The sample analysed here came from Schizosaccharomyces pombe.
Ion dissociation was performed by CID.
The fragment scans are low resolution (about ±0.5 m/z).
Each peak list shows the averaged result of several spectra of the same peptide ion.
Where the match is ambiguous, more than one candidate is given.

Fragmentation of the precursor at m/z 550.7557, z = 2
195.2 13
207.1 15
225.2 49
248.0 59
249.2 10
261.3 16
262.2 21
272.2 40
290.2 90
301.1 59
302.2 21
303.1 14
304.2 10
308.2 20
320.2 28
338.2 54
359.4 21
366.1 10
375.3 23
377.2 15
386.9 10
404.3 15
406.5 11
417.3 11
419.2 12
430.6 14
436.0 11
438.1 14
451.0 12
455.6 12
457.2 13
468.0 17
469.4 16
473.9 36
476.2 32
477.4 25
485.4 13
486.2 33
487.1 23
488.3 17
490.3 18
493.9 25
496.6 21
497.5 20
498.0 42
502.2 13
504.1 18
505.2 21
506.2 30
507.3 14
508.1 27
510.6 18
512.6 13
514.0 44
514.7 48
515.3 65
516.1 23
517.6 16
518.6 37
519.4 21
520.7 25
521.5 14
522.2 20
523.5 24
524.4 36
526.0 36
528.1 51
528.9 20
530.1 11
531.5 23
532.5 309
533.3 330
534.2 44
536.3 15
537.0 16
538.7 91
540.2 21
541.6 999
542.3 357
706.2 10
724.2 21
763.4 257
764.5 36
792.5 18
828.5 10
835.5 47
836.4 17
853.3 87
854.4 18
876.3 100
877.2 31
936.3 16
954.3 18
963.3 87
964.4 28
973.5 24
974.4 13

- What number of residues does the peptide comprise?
  9 amino acid residues.

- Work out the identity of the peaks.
  248.0 -> y2 | 506.2 -> y4 | 763.4 -> y6 | 876.3 -> y7 | 963.3 -> y8 | 225.2 -> b2 | 338.2 -> b3 | 724.2 -> b6 | 853.3 -> b7 | 320.2 -> b3-H2O | 541.6 -> precursor-H2O^2 | 764.5 -> y6+i | 854.4 -> b7+i | 877.2 -> y7+i | 964.4 -> y8+i

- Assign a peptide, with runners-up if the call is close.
  HSIPC(cam)EETK 0.99

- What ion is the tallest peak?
  Ion precursor-H2O^2 is the peak at m/z 541.6: the whole peptide after loss of water.

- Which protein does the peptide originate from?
  DNA polymerase subunit delta-2 (cdc1, P87324), residues 6 to 14.

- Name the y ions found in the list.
  y2, y4, y6, y7 and y8.

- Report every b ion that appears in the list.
  b2, b3, b6 and b7.